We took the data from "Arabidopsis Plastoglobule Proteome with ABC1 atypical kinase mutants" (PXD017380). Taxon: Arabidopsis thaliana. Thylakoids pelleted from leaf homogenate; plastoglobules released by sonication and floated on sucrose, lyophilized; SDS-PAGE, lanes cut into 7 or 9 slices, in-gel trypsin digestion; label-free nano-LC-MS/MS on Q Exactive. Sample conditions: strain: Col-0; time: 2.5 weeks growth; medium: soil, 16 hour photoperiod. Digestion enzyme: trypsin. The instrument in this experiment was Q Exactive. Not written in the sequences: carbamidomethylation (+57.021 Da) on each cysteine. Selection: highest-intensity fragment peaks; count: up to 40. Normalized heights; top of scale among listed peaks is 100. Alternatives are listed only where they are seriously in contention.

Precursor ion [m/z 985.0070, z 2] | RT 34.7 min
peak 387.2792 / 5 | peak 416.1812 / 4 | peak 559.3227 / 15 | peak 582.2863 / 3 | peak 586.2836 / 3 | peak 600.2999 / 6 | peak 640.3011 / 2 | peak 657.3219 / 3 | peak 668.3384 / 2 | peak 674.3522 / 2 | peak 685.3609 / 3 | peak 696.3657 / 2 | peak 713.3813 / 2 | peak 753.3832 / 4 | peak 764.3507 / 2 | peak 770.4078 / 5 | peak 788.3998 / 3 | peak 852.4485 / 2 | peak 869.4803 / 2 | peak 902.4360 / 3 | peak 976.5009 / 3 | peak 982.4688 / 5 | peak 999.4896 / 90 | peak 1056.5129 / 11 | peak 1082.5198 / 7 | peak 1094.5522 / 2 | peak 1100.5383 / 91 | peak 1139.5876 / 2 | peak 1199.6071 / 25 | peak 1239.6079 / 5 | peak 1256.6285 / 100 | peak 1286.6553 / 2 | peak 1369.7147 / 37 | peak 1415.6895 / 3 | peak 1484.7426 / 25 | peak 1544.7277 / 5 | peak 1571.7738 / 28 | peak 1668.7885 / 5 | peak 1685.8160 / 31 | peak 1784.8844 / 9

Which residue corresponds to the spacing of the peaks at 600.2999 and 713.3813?
The residue matching the gap of 113.0814 is leucine or isoleucine (L/I), residue mass 113.0841.

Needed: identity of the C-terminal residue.
R = arginine.

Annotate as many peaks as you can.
{"559.3227": "y5", "674.3522": "y6", "788.3998": "y7", "902.4360": "y8", "999.4896": "y9", "1100.5383": "y10", "1199.6071": "y11", "1256.6285": "y12", "1369.7147": "y13", "685.3609": "y13++", "1484.7426": "y14", "1571.7738": "y15", "1685.8160": "y16", "1784.8844": "y17", "600.2999": "b6", "713.3813": "b7", "770.4078": "b8", "869.4803": "b9", "657.3219": "y6-NH3", "982.4688": "y9-NH3", "1082.5198": "y10-H2O", "1239.6079": "y12-NH3", "1668.7885": "y16-NH3", "582.2863": "b6-H2O", "696.3657": "b7-NH3", "753.3832": "b8-NH3", "852.4485": "b9-NH3", "976.5009": "precursor-NH3++", "416.1812": "int. VNSD"}

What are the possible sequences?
{"AIVNSDLGVTPNNDGDVIR": "very strong, 99%"}

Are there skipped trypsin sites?
The peptide contains none.